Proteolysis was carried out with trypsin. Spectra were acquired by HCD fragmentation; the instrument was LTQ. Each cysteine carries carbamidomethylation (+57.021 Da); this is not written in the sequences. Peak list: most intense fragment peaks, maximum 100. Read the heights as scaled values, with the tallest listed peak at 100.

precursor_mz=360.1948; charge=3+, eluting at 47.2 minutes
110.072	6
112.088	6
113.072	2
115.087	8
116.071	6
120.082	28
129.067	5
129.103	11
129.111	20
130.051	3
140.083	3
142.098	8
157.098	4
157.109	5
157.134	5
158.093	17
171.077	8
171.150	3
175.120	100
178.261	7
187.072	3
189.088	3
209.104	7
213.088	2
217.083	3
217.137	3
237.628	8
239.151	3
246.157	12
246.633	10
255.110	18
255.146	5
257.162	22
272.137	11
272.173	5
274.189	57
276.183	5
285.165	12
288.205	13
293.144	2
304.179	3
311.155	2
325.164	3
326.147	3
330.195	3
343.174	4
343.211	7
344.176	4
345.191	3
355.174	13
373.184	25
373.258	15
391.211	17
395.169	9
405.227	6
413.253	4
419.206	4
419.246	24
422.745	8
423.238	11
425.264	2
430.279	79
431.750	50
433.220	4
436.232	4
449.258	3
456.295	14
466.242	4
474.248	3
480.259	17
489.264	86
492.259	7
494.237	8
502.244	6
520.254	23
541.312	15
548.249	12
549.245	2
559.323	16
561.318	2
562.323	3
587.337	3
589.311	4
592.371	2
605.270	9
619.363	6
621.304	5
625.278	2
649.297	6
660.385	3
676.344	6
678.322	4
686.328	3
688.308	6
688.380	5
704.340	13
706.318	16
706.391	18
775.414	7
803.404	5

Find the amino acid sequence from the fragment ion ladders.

The neutral mass of the precursor (m/z 360.1948, 3+) is 1077.563 Da.

We read the y series from the C-terminus, starting from water plus a proton (19.018):
y1 175.120: +156.102 = R
y2 274.189: +99.069 = V
y3 373.258: +99.069 = V
y4 430.279: +57.021 = G
y5 559.323: +129.044 = E
y6 706.391: +147.068 = F
The last y ion falls 372.18 short of MH+, which corresponds to a stretch of undetermined residues

b series, reading in from the N-terminus, initial value a proton (1.007):
b2 217.083: +216.076 = a mass that would fit D + T, or E + S
b3 373.184: +156.101 = R
b4 520.254: +147.070 = F
b5 649.297: +129.043 = E
b6 706.318: +57.021 = G
Subtract the last b ion from the whole peptide (MH+, less water): 354.24 = a stretch of undetermined residues

Reading, N- to C-terminus: {216.076}RFEGVVR (unresolved stretches are given as masses).

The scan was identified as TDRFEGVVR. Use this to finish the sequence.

TD accounts for the 216.076 gap (calc. 216.075).
Its calculated mass is 1077.557 Da, and the precursor gives 1077.563.

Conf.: 0.99
Assignments: y1 at 175.120 | y2 at 274.189 | y3 at 373.258 | y4 at 430.279 | y5 at 559.323 | y6 at 706.391 | y7++ at 431.750 | y8++ at 489.264 | b2 at 217.083 | b3 at 373.184 | b4 at 520.254 | b5 at 649.297 | b6 at 706.318 | y1-H2O at 157.109 | y1-NH3 at 158.093 | y2-NH3 at 257.162 | y4-NH3 at 413.253 | y5-H2O at 541.312 | y6-H2O at 688.380 | y7-H2O++ at 422.745 | y7-NH3++ at 423.238 | y8-H2O++ at 480.259 | b3-H2O at 355.174 | b4-H2O at 502.244 | b6-H2O at 688.308 | a2 at 189.088 | a3 at 345.191 | a4 at 492.259 | a5 at 621.304 | a6 at 678.322 | int GV-CO at 129.103 | int GV at 157.098 | int EG at 187.072 | int DR at 272.137 | int RF-CO at 276.183 | int RF at 304.179 | int DRF at 419.206 | int RFE at 433.220 | int DRFE at 548.249 | imm(R-NH3) at 112.088 | imm(F) at 120.082